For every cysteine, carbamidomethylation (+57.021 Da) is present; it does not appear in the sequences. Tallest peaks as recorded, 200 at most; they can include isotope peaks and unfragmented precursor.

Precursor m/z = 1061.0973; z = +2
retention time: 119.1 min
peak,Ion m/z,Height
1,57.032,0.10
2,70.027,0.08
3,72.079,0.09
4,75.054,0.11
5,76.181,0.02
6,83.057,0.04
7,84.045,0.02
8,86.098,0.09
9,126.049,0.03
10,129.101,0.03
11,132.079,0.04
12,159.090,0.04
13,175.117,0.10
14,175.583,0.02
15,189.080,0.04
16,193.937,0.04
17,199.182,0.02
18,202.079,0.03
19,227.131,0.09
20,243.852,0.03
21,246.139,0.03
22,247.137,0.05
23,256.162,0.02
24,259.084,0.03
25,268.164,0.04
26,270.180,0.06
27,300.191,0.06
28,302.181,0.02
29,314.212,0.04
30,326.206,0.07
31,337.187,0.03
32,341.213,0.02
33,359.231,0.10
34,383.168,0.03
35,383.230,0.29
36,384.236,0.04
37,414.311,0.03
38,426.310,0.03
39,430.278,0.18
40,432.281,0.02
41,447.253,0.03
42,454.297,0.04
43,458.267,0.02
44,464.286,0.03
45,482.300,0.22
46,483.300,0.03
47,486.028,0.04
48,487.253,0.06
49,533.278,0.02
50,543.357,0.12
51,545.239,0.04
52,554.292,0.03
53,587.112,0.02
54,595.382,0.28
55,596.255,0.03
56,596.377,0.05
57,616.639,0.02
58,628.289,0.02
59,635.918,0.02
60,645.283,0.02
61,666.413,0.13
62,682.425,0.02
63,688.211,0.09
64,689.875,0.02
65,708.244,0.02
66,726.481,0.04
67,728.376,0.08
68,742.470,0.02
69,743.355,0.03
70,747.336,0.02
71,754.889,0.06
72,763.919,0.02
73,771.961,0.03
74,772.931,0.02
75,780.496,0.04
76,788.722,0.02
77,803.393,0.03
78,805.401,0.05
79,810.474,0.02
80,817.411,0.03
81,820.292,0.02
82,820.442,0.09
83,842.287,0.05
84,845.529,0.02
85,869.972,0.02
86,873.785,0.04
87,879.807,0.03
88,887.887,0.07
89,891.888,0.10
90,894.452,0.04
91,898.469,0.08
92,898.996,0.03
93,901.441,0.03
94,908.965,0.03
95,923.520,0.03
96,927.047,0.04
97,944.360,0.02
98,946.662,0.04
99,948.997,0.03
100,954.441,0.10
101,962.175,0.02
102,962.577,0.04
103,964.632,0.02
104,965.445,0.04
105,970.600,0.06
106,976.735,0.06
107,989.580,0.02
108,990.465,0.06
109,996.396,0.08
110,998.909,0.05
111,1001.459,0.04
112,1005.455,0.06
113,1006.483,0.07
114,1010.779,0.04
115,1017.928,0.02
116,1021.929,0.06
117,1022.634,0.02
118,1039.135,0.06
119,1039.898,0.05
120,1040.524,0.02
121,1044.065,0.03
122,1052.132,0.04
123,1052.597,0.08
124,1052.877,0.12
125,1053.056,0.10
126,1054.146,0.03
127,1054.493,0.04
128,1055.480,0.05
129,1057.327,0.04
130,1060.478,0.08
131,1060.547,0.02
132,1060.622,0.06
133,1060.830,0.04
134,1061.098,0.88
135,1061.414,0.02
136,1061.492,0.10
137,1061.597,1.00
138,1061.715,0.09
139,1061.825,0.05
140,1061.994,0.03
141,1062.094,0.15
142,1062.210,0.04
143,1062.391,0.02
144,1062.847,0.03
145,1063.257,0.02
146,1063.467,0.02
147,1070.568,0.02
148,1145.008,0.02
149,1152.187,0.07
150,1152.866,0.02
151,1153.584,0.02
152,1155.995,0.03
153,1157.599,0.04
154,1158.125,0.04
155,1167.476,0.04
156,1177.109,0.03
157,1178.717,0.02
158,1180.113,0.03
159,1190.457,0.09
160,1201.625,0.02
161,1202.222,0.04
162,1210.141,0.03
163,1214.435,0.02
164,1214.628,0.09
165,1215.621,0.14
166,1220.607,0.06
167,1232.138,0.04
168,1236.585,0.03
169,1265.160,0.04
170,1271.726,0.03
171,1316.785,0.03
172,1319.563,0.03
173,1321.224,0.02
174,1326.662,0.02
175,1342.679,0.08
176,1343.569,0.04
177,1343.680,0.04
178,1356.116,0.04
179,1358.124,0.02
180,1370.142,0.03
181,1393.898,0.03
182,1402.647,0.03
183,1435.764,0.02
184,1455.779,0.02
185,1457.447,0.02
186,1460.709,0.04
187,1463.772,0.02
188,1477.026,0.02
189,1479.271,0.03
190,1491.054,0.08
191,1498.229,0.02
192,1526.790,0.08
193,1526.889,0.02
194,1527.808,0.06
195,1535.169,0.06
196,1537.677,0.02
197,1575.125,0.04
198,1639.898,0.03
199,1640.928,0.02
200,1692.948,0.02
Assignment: [Acetyl]-ALVGVLALQGSFNEHIAALR (near certain)
Formula: C96H157N27O27
Theoretical neutral mass: 2120.1742 Da
Error: +2.7 ppm
Matched intensity: 23%
Bonds covered: 12 of 19
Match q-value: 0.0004
Protein match: glutaminase (L484_007670, W9RH61)
Annotation: Imm-V (72.079) | Imm-E-H2O (84.045) | Imm-L/I (86.098) | y1 (175.117) | VGV internal (256.162) | LVG internal (270.180) | b3 (326.206) | GVLA internal (341.213) | b4 (383.230) | b4 isotope (384.236) | y4 (430.278) | a5 (454.297) | b5-H2O (464.286) | b5 (482.300) | b5 isotope (483.300) | y5 (543.357) | b6 (595.382) | b7 (666.413) | y13++ (728.376) | y14-H2O++ (754.889) | y15++ (820.442) | y16++ (869.972) | b18-NH3++ (908.965) | parent-NH3++ (1052.597) | y9 (1070.568) | y10 (1157.599) | y11 (1214.628) | y12 (1342.679) | y12 isotope (1343.680) | y13 (1455.779) | y14 (1526.790) | y15 (1639.898)

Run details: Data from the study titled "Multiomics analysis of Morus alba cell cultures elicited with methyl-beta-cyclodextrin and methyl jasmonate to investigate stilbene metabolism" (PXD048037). Sample from Morus alba. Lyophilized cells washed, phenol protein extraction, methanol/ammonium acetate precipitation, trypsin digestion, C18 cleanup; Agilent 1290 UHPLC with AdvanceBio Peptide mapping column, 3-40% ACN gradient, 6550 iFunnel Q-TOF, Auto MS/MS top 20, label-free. Conditions of this sample: material: suspension culture cells; extract: total protein, phenol extraction, tryptic digest. Protease used: trypsin. Spectra were recorded on 6550 iFunnel Q-TOF LC/MS using CID fragmentation.